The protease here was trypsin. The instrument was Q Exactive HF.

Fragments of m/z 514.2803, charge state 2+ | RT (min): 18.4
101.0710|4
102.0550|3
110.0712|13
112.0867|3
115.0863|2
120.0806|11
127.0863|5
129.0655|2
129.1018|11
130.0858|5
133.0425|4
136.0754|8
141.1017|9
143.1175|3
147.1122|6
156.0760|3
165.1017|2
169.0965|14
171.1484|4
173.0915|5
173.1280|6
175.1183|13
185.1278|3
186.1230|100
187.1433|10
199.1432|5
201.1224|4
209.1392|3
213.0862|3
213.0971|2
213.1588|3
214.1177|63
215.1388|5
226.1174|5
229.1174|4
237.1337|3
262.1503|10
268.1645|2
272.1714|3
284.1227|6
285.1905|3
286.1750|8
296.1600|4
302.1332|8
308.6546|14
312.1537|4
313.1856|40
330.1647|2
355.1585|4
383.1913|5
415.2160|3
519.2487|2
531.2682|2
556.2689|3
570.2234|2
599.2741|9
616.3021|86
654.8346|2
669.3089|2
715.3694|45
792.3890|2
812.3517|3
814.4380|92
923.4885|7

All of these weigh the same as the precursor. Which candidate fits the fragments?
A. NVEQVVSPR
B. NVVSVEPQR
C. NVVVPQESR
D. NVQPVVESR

The answer is C.

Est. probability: 0.99
What each peak is:
101.0710: immonium Q
102.0550: immonium E
112.0867: immonium R-NH3
171.1484: int VV-CO
175.1183: y1
186.1230: a2
199.1432: int VV
214.1177: b2
226.1174: int PQ
262.1503: y2
285.1905: a3
296.1600: b3-NH3
308.6546: y5++
313.1856: b3
355.1585: int PQE
519.2487: y4
599.2741: y5-NH3
616.3021: y5
715.3694: y6
814.4380: y7